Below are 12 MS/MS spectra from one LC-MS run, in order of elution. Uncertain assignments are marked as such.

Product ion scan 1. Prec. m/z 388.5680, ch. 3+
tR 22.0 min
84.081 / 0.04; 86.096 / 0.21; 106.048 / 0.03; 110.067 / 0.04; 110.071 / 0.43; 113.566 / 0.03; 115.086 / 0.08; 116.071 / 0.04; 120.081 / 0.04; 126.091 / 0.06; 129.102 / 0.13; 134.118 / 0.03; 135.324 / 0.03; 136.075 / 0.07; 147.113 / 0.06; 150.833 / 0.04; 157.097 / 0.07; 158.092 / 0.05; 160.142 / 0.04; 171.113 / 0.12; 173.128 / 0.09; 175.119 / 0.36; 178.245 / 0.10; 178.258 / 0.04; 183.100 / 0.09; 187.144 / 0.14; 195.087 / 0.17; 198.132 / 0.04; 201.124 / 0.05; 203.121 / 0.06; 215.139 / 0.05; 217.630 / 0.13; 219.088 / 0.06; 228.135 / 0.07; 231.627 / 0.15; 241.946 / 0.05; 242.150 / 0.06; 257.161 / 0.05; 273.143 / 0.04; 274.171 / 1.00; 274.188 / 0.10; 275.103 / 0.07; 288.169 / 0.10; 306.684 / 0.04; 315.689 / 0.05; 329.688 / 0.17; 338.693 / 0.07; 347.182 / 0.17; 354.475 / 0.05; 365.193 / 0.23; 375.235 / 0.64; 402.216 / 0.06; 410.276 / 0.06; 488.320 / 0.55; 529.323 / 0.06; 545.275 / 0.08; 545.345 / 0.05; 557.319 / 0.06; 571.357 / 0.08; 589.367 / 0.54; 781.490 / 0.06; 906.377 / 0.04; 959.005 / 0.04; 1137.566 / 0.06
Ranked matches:
* HGK[+42.0106]PLTLTVR, 55%
* [+42.0106]-HGKPITLTVR, 20%
* HGK[+42.0106]PITLTVR, 15%
Fragment annotation for the leading candidate:
- 175.12: y1
- 274.19: y2
- 375.24: y3
- 488.32: y4
- 589.37: y5
- 195.09: b2
- 365.19: b3
- 183.10: b3(2+)
- 231.63: b4(2+)
- 288.17: b5(2+)
- 338.69: b6(2+)
- 158.09: y1-NH3
- 257.16: y2-NH3
- 571.36: y5-H2O
- 781.49: y7-H2O
- 347.18: b3-H2O
- 557.32: b5-H2O
- 329.69: b6-H2O(2+)
- 173.13: internal-TV-CO
- 187.14: internal-LT-CO
- 201.12: internal-TV
- 215.14: internal-LT
- 228.14: internal-GK[+42.0106]
- 86.10: imm. L/I
- 110.07: imm. H
- 126.09: imm. K(ac)-NH3

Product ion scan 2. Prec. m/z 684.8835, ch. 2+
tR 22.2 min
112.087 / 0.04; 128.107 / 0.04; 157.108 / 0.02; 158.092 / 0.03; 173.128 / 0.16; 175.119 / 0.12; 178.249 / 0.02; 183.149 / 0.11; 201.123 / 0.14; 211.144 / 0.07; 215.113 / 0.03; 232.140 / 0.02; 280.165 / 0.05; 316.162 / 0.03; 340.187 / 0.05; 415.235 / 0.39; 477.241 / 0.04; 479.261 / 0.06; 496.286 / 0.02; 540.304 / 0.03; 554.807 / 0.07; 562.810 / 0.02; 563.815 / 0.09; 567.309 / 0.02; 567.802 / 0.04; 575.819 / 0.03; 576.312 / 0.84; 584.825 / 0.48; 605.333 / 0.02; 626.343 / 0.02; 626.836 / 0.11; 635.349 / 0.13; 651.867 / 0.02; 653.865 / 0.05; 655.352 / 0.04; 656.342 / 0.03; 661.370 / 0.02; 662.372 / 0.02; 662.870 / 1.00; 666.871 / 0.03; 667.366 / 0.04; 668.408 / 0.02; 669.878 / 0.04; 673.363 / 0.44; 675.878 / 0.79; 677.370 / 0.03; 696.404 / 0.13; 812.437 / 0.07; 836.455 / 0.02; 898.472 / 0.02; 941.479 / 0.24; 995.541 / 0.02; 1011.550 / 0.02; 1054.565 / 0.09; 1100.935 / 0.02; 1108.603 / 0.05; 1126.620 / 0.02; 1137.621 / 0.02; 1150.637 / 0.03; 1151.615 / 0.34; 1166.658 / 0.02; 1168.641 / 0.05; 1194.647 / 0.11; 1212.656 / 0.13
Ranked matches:
* VTPIQ[+0.9840]RPVGSTGR, 99%
Molecular formula: C58H101N19O19; Share of listed intensity explained: 74%
Fragment annotation:
- 175.12: y1
- 232.14: y2
- 477.24: y5
- 576.31: y6
- 673.36: y7
- 415.24: y8(2+)
- 1168.64: y11
- 584.83: y11(2+)
- 635.35: y12(2+)
- 201.12: b2
- 540.30: b5
- 696.40: b6
- 1137.62: b11
- 1194.65: b12
- 157.11: y1-H2O
- 158.09: y1-NH3
- 215.11: y2-NH3
- 316.16: y3-NH3
- 655.35: y7-H2O
- 656.34: y7-NH3
- 812.44: y8-NH3
- 941.48: y9-NH3
- 1054.57: y10-NH3
- 1150.64: y11-H2O
- 1151.62: y11-NH3
- 575.82: y11-H2O(2+)
- 626.34: y12-H2O(2+)
- 626.84: y12-NH3(2+)
- 280.17: b3-H2O
- 173.13: a2
- 668.41: a6
- 1166.66: a12
- 675.88: prec-H2O(2+)
- 183.15: internal-PI-CO
- 211.14: internal-PI
- 340.19: internal-PIQ[+0.9840]
- 496.29: internal-PIQ[+0.9840]R
- 112.09: imm. R-NH3

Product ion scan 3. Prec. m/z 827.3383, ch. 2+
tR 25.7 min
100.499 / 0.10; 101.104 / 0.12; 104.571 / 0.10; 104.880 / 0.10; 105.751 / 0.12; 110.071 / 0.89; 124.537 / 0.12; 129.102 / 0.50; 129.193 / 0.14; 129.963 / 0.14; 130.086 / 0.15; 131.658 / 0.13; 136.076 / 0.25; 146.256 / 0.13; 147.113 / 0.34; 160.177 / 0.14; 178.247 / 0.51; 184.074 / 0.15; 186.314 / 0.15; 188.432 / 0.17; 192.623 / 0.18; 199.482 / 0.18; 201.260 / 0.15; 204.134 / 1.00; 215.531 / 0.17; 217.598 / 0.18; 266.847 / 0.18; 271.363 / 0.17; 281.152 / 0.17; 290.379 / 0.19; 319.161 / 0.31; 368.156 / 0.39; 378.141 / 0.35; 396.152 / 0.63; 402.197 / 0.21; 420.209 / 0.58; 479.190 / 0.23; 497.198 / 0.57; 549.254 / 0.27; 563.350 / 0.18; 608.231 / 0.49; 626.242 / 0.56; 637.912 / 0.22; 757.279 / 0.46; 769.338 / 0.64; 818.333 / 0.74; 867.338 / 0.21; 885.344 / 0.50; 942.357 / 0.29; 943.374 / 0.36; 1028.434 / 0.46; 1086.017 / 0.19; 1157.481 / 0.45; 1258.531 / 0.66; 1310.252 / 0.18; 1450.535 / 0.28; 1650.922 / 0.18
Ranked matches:
* ATSHTEM[+15.9949]Q[-17.0265]GYETDGK, 55%
* ATSH[+15.9949]TEMQ[-17.0265]GYETDGK, 5%
The doubt is over which residue is modified.
Fragment annotation for the leading candidate:
- 147.11: y1
- 204.13: y2
- 319.16: y3
- 420.21: y4
- 549.25: y5
- 769.34: y7
- 885.34: b8
- 942.36: b9
- 1450.54: b13
- 129.10: y1-H2O
- 130.09: y1-NH3
- 402.20: y4-H2O
- 867.34: b8-H2O
- 818.33: prec-H2O(2+)
- 368.16: internal-HTE
- 110.07: imm. H
- 136.08: imm. Y

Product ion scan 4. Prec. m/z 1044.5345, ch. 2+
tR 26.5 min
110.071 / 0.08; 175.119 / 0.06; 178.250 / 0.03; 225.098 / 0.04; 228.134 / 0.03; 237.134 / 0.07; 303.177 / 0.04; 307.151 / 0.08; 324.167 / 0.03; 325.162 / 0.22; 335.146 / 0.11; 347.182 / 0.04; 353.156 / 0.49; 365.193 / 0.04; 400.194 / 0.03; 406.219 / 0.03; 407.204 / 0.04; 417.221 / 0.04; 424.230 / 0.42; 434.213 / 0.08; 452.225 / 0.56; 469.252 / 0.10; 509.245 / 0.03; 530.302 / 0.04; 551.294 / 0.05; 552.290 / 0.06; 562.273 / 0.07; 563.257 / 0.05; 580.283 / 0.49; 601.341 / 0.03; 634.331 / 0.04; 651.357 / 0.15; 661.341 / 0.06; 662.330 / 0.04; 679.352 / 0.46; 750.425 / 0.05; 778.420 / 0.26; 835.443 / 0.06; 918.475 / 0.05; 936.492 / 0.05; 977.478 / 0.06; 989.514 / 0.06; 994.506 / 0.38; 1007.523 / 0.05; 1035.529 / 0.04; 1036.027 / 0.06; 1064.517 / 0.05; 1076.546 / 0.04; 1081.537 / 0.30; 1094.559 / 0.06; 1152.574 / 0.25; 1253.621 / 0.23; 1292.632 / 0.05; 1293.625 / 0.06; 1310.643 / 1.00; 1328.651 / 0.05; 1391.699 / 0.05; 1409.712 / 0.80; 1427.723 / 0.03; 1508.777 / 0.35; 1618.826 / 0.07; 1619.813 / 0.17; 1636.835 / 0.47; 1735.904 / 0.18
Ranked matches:
* AGSHVQVVGTASPE[-18.0106]GGAALNQR, 80%
Fragment annotation:
- 175.12: y1
- 303.18: y2
- 417.22: y3
- 530.30: y4
- 601.34: y5
- 994.51: y10
- 1081.54: y11
- 1152.57: y12
- 1253.62: y13
- 1310.64: y14
- 1409.71: y15
- 1508.78: y16
- 1636.84: y17
- 1735.90: y18
- 353.16: b4
- 452.23: b5
- 580.28: b6
- 679.35: b7
- 778.42: b8
- 835.44: b9
- 936.49: b10
- 1007.52: b11
- 1094.56: b12
- 400.19: y3-NH3
- 977.48: y10-NH3
- 1064.52: y11-NH3
- 1292.63: y14-H2O
- 1293.63: y14-NH3
- 1391.70: y15-H2O
- 1618.83: y17-H2O
- 1619.81: y17-NH3
- 335.15: b4-H2O
- 434.21: b5-H2O
- 562.27: b6-H2O
- 563.26: b6-NH3
- 661.34: b7-H2O
- 662.33: b7-NH3
- 918.48: b10-H2O
- 989.51: b11-H2O
- 1076.55: b12-H2O
- 325.16: a4
- 424.23: a5
- 552.29: a6
- 651.36: a7
- 750.43: a8
- 1035.53: prec-H2O(2+)
- 1036.03: prec-NH3(2+)
- 225.10: internal-SH
- 228.13: internal-VQ
- 237.13: internal-HV
- 324.17: internal-SHV
- 365.19: internal-HVQ
- 110.07: imm. H

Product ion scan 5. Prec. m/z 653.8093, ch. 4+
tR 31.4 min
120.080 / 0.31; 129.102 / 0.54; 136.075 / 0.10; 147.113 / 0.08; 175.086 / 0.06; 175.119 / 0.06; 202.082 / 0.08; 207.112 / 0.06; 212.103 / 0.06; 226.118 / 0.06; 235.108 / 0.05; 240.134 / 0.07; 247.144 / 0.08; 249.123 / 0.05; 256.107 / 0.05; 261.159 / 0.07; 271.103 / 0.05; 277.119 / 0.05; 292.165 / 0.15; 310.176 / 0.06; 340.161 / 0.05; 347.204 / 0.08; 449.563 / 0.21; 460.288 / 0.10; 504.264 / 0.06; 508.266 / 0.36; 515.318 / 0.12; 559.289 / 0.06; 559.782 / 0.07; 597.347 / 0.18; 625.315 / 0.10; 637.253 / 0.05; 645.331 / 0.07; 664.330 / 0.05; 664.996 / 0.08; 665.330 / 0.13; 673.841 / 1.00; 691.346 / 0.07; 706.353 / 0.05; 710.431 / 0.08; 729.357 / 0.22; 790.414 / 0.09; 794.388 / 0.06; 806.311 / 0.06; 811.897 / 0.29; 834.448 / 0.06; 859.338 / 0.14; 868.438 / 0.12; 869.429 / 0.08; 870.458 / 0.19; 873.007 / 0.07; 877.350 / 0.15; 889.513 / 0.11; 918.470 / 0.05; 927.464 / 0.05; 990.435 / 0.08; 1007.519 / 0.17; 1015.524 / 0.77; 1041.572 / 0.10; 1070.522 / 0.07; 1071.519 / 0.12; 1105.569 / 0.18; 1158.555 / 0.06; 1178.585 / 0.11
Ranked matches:
* EKGEC[+57.0215]W[+15.9949]AIFEPNQHC[+57.0215]IHITAR, 70%
Fragment annotation:
- 175.12: y1
- 347.20: y3
- 460.29: y4
- 597.35: y5
- 710.43: y6
- 870.46: y7
- 1007.52: y8
- 504.26: y8(2+)
- 625.32: y10(2+)
- 673.84: y11(2+)
- 449.56: y11(3+)
- 811.90: y13(2+)
- 868.44: y14(2+)
- 806.31: b6
- 877.35: b7
- 990.44: b8
- 559.29: y9-H2O(2+)
- 559.78: y9-NH3(2+)
- 665.33: y11-NH3(2+)
- 729.36: y12-H2O(2+)
- 240.13: b2-H2O
- 859.34: b7-H2O
- 212.10: internal-PN
- 249.12: internal-FE-CO
- 261.16: internal-IF
- 277.12: internal-FE
- 340.16: internal-PNQ
- 637.25: internal-PNQHC[+57.0215]
- 120.08: imm. F

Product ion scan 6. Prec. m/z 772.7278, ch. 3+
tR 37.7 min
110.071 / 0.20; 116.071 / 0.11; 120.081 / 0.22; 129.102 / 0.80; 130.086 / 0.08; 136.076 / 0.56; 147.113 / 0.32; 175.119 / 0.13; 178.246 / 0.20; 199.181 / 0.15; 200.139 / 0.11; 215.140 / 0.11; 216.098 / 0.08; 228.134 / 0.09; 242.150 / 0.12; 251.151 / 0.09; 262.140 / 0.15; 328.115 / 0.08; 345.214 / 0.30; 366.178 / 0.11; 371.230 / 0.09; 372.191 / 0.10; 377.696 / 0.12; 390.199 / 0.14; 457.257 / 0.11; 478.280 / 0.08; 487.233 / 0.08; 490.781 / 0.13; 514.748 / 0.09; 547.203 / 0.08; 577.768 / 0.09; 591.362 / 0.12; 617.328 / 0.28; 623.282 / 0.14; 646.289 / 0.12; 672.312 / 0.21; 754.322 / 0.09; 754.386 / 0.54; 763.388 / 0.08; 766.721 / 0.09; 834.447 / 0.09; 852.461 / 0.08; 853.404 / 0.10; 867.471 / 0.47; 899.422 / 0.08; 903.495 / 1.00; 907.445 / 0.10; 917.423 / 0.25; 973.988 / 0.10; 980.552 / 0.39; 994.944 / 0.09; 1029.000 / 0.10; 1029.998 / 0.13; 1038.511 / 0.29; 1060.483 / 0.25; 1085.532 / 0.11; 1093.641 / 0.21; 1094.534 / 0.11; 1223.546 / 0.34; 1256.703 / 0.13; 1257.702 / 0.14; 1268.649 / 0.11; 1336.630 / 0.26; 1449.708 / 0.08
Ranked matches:
* KIESE[+14.0157]NSDE[+14.0157]YIILHNIQDK, 60%
* KIESENSD[+14.0157]E[+14.0157]YIILHNIQDK, 15%
* KIE[+14.0157]SENSDE[+14.0157]YIILHNIQDK, 5%
The doubt is over which residue is modified.
Fragment annotation for the leading candidate:
- 147.11: y1
- 262.14: y2
- 390.20: y3
- 617.33: y5
- 754.39: y6
- 377.70: y6(2+)
- 867.47: y7
- 980.55: y8
- 490.78: y8(2+)
- 1093.64: y9
- 1256.70: y10
- 371.23: b3
- 917.42: b8
- 1060.48: b9
- 1223.55: b10
- 1336.63: b11
- 1449.71: b12
- 1085.53: b18(2+)
- 129.10: y1-H2O
- 130.09: y1-NH3
- 372.19: y3-H2O
- 1029.00: y17-H2O(2+)
- 766.72: prec-H2O(3+)
- 200.14: internal-NI-CO
- 228.13: internal-NI
- 242.15: internal-IQ
- 251.15: internal-LH
- 478.28: internal-ILHN
- 110.07: imm. H
- 136.08: imm. Y
- 1257.70: y10 M+1

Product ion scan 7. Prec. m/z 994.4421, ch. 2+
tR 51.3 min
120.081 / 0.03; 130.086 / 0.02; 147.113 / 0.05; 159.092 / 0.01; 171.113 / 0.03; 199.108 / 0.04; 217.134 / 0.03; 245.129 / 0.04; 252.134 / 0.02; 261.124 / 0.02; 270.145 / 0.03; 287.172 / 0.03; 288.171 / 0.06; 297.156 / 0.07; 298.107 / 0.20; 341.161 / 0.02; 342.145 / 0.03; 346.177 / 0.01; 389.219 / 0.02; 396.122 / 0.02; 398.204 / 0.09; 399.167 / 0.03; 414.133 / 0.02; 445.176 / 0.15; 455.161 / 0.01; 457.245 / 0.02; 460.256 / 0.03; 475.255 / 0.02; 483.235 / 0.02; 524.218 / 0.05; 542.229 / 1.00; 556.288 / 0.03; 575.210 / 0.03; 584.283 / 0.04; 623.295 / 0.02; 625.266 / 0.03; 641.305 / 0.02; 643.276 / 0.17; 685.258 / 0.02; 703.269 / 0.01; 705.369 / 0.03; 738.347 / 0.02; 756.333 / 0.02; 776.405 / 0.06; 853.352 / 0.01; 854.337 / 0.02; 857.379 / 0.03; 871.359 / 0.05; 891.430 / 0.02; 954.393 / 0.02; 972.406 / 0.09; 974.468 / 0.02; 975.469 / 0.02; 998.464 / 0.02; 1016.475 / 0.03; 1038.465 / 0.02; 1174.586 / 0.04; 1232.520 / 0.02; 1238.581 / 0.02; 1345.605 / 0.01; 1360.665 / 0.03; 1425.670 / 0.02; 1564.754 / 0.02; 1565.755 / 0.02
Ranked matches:
* TPAQWGTDDPYLTPFC[+47.9847]K, 85%
Molecular formula: C89H126N20O30S; Share of listed intensity explained: 77%
Fragment annotation:
- 147.11: y1
- 298.11: y2
- 445.18: y3
- 542.23: y4
- 643.28: y5
- 1016.48: y8
- 199.11: b2
- 270.15: b3
- 398.20: b4
- 584.28: b5
- 641.31: b6
- 857.38: b8
- 972.41: b9
- 1232.52: b11
- 1345.61: b12
- 130.09: y1-NH3
- 524.22: y4-H2O
- 625.27: y5-H2O
- 738.35: y6-H2O
- 998.46: y8-H2O
- 252.13: b3-H2O
- 623.30: b6-H2O
- 954.39: b9-H2O
- 171.11: a2
- 556.29: a5
- 217.13: internal-PF-CO
- 245.13: internal-PF
- 261.12: internal-PY
- 297.16: internal-PAQ
- 346.18: internal-TPF
- 396.12: internal-PFC[+47.9847]
- 475.26: internal-PYLT
- 483.24: internal-PAQW
- 120.08: imm. F
- 159.09: imm. W

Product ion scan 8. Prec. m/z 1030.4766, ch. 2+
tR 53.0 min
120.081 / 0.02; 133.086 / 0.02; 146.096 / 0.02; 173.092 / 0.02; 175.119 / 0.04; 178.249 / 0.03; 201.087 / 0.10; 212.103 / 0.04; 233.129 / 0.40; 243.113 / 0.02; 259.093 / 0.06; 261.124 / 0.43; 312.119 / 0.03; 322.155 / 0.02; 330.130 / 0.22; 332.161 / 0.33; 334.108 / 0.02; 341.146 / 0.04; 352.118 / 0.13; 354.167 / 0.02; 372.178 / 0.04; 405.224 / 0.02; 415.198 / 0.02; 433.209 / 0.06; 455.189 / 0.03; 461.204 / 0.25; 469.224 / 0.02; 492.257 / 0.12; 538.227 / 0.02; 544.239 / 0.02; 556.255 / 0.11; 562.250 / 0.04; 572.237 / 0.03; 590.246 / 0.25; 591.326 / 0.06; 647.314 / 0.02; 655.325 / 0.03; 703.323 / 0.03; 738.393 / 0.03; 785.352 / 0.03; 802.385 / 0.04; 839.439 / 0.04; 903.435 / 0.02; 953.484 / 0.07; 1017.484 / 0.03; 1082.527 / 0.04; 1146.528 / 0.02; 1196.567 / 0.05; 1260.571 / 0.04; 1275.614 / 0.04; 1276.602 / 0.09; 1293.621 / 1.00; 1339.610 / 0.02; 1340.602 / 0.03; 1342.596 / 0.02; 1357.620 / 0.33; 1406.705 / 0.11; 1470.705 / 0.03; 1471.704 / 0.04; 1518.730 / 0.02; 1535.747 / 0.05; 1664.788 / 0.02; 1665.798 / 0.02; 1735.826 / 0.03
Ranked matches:
* [+26.0157]-SFAEELPNENTFVSFM[+15.9949]R, 90%
Share of listed intensity explained: 91%
Fragment annotation:
- 175.12: y1
- 322.16: y2
- 469.22: y3
- 556.26: y4
- 655.33: y5
- 802.39: y6
- 903.44: y7
- 1017.48: y8
- 1146.53: y9
- 1260.57: y10
- 1357.62: y11
- 1470.71: y12
- 261.12: b2
- 332.16: b3
- 461.20: b4
- 590.25: b5
- 703.32: b6
- 405.22: y3-CH4SO
- 492.26: y4-CH4SO
- 591.33: y5-CH4SO
- 738.39: y6-CH4SO
- 839.44: y7-CH4SO
- 953.48: y8-CH4SO
- 1082.53: y9-CH4SO
- 1196.57: y10-CH4SO
- 1293.62: y11-CH4SO
- 1339.61: y11-H2O
- 1340.60: y11-NH3
- 1406.71: y12-CH4SO
- 1535.75: y13-CH4SO
- 1664.79: y14-CH4SO
- 1735.83: y15-CH4SO
- 243.11: b2-H2O
- 572.24: b5-H2O
- 233.13: a2
- 433.21: a4
- 562.25: a5
- 173.09: internal-AE-CO
- 201.09: internal-AE
- 212.10: internal-PN
- 259.09: internal-EE
- 312.12: internal-AEE-H2O
- 330.13: internal-AEE
- 341.15: internal-PNE
- 354.17: internal-EEL-H2O
- 372.18: internal-EEL
- 455.19: internal-PNEN
- 120.08: imm. F
- 1471.70: y12 M+1
- 1665.80: y14-CH4SO M+1

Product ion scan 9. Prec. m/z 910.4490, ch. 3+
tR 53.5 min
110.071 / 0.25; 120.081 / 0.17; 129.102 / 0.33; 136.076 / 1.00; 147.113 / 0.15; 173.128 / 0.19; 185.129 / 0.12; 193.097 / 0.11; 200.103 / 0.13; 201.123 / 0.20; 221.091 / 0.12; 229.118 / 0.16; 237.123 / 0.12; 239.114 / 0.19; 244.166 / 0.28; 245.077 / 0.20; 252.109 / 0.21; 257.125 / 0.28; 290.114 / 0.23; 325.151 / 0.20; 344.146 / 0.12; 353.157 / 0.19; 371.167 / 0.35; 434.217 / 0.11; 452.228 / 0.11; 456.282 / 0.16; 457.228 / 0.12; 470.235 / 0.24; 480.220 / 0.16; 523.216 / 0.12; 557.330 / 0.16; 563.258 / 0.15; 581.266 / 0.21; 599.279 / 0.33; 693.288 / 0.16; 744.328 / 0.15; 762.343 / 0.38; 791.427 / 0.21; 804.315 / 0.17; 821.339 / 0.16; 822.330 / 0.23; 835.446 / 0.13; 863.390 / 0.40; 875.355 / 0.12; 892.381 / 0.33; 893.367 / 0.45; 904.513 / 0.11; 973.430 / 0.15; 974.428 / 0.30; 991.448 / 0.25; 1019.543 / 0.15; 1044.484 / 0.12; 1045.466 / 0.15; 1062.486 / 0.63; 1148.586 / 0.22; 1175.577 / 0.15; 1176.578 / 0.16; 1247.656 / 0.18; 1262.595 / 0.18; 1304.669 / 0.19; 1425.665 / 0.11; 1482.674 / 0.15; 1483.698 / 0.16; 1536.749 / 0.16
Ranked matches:
* VDKLTYALDEVGYSIAQTYEVNHT, 99%
Molecular formula: C122H185N29O42; Share of listed intensity explained: 72%
Fragment annotation:
- 257.13: y2
- 371.17: y3
- 470.24: y4
- 599.28: y5
- 762.34: y6
- 863.39: y7
- 991.45: y8
- 1062.49: y9
- 1175.58: y10
- 1262.60: y11
- 1425.67: y12
- 1482.67: y13
- 456.28: b4
- 557.33: b5
- 791.43: b7
- 904.51: b8
- 1019.54: b9
- 1148.59: b10
- 1247.66: b11
- 1304.67: b12
- 239.11: y2-H2O
- 353.16: y3-H2O
- 452.23: y4-H2O
- 581.27: y5-H2O
- 744.33: y6-H2O
- 973.43: y8-H2O
- 974.43: y8-NH3
- 1044.48: y9-H2O
- 1045.47: y9-NH3
- 1536.75: b14-H2O
- 173.13: internal-SI-CO
- 185.13: internal-AL
- 193.10: internal-GY-CO
- 200.10: internal-AQ
- 201.12: internal-SI
- 221.09: internal-GY
- 229.12: internal-LD
- 245.08: internal-DE
- 252.11: internal-NH
- 344.15: internal-DEV
- 457.23: internal-LDEV
- 480.22: internal-EVNH
- 110.07: imm. H
- 136.08: imm. Y
- 1176.58: y10 M+1

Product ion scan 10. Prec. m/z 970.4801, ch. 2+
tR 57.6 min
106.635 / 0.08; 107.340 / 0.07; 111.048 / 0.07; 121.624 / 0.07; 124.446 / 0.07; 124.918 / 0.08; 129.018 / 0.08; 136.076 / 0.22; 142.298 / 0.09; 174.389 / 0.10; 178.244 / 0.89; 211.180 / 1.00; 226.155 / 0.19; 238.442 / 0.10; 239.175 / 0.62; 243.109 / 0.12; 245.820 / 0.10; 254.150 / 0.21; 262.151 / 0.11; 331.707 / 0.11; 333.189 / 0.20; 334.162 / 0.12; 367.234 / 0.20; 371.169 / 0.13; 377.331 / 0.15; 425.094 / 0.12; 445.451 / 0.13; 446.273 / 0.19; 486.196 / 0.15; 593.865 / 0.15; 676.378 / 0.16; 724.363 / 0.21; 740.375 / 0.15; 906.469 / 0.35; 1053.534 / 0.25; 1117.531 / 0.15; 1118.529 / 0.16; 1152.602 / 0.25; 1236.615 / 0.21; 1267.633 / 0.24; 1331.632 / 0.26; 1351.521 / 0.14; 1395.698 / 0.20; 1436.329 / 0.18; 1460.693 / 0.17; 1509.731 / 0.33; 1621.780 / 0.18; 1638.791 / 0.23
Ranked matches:
* [+26.0157]-IVQNQDVFTEFM[+15.9949]IASR, 90%
Share of listed intensity explained: 54%
Fragment annotation:
- 262.15: y2
- 333.19: y3
- 446.27: y4
- 740.38: y6
- 1117.53: y9
- 1331.63: y11
- 239.18: b2
- 367.23: b3
- 724.36: b6
- 676.38: y6-CH4SO
- 906.47: y8-CH4SO
- 1152.60: y10-CH4SO
- 1267.63: y11-CH4SO
- 1395.70: y12-CH4SO
- 1509.73: y13-CH4SO
- 1053.53: b9-H2O
- 211.18: a2
- 371.17: internal-QNQ
- 486.20: internal-QNQD
- 1118.53: y9 M+1

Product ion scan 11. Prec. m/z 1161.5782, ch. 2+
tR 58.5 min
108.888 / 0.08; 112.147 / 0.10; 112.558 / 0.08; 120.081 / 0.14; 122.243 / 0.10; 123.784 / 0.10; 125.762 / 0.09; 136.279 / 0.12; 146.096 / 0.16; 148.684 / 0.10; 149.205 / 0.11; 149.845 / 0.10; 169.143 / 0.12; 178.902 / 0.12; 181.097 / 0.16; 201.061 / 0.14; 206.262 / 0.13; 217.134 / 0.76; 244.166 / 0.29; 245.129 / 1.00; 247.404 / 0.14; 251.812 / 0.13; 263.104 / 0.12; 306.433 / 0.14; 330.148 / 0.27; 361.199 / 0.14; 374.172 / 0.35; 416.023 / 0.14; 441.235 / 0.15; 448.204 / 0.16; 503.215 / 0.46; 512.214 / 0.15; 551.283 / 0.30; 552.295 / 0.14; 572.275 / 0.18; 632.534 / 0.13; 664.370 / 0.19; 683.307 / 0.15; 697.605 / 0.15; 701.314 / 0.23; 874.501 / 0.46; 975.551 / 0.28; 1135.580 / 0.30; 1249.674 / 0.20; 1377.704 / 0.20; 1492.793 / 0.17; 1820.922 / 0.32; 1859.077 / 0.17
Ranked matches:
* [+26.0157]-AFEEPTMLELC[+57.0215]TPIIYGSPK, 90%
Share of listed intensity explained: 56%
Fragment annotation:
- 244.17: y2
- 551.28: y5
- 664.37: y6
- 874.50: y8
- 975.55: y9
- 1135.58: y10
- 1377.70: y12
- 245.13: b2
- 374.17: b3
- 503.22: b4
- 701.31: b6
- 683.31: b6-H2O
- 217.13: a2
- 330.15: internal-PTM
- 572.28: internal-PTMLE
- 120.08: imm. F

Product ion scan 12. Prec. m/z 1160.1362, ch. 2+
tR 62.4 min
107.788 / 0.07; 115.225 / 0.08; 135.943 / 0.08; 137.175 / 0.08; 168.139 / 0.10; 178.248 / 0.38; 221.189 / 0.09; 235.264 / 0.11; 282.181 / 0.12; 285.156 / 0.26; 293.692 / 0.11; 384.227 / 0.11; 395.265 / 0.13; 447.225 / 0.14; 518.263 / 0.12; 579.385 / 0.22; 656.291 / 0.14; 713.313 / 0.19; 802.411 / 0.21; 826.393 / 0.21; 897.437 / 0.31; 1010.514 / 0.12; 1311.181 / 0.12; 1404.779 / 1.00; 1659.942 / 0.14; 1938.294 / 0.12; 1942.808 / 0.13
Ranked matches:
* VGQVFEAAIPIAIIAIGM[+31.9898]SSATK, 35%
Fragment annotation:
- 656.29: y6
- 713.31: y7
- 826.39: y8
- 897.44: y9
- 1010.51: y10
- 1404.78: y14
- 1659.94: y17
- 285.16: b3
- 384.23: b4
- 802.41: b8
- 282.18: internal-AIP
- 395.27: internal-AIPI
- 447.23: internal-VFEA
- 579.39: internal-PIAIIA

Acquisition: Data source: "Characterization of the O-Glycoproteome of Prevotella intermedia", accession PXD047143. The sample is from Prevotella intermedia ATCC 25611 = DSM 20706. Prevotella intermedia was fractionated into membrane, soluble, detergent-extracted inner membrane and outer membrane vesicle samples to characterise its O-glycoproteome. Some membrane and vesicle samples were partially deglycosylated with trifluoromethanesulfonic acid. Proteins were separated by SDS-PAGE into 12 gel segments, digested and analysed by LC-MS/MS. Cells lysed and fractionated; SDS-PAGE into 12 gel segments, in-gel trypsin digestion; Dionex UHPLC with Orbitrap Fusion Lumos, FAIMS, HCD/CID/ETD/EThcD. Conditions of this sample: strain: ATCC 25611. Enzyme used for proteolysis: trypsin. Acquired on Orbitrap Fusion Lumos.